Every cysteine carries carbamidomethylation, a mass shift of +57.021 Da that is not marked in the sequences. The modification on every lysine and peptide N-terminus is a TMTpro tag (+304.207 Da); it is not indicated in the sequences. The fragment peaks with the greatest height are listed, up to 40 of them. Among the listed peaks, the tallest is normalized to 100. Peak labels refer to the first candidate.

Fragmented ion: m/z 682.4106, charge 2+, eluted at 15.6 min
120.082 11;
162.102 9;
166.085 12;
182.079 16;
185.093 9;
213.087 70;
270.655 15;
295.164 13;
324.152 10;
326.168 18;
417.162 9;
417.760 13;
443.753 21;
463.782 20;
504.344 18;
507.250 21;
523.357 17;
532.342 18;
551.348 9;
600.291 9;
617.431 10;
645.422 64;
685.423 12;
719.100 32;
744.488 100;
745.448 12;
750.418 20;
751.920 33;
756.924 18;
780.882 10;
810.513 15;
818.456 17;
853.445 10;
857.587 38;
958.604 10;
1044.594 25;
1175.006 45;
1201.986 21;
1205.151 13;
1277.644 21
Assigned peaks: y1 +Y = 182.079; y2 +L = 295.164; y4 +PD = 507.250; b2 +NI = 532.342; b3 +L = 645.422; b4 +V = 744.488; b5 +I = 857.587; a2 = 504.344; a3 = 617.431; int IPD = 326.168
Sequence: NILVIPDLY [99%]
Matched intensity: 37%
Bonds covered: 6 of 8
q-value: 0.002
Source protein: Glutamate dehydrogenase 2, mitochondrial (GLUD2, P49448)
Residues: 421-429
Termini: one end was not made by the enzyme
Order taken from the database: N1-I2, P6-D7

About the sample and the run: Organism: Homo sapiens. The sample: run type: fraction series; material: spinal cord tissue; extract: high-pH reversed-phase peptide fraction; fraction: 06. Enzyme: trypsin. Measured on Orbitrap Astral (HCD).